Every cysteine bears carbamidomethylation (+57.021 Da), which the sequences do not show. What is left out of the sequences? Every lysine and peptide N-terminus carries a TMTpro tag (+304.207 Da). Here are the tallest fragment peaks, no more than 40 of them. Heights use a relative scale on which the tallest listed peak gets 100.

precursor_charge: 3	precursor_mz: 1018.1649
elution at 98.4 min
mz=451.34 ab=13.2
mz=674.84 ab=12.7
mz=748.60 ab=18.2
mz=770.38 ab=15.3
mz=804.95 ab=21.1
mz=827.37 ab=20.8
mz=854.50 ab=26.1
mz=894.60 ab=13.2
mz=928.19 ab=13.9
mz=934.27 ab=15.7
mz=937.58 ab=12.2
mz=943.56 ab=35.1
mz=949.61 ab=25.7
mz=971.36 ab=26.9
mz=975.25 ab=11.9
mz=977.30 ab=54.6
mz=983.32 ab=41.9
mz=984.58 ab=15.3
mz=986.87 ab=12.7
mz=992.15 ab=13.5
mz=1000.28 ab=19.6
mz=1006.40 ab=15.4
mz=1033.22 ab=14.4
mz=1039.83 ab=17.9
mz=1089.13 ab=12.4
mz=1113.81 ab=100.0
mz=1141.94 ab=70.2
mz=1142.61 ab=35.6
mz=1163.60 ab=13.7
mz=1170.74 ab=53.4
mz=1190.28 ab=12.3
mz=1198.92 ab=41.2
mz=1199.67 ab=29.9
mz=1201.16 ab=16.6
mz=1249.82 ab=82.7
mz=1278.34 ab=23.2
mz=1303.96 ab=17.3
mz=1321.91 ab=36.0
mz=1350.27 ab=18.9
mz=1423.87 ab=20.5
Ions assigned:
770.38  y9
827.37  y10
1163.60  b8
748.60  b11 2+
804.95  b12 2+
854.50  b13 2+
928.19  b14 2+
1113.81  b17 2+
1141.94  b18 2+
1170.74  b19 2+
1198.92  b20 2+
1249.82  b21 2+
1278.34  b22 2+
1321.91  b23 2+
1350.27  b24 2+
1423.87  b25 2+
1190.28  b20-H2O 2+
Plausible peptides: {"LADQCTGLQGFLVFHSFGGGTGSGFTS": "fairly confident"}
Modifications: only the fixed ones
Molecular formula: C130[13C]7H203N33[15N]2O42S
Theoretical neutral mass: 3051.4721 Da
Precursor mass error: +0.2 ppm
Precursor neutral mass: 3051.473 Da
Peptide ends: one end was not made by the enzyme

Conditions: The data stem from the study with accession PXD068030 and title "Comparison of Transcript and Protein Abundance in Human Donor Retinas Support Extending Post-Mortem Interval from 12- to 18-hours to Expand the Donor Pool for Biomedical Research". The sample under study is from Homo sapiens. The digest was prepared with trypsin. Instrument used: Orbitrap Eclipse. Fragmentation used: CID. The fragment scans are low resolution (about ±0.5 m/z).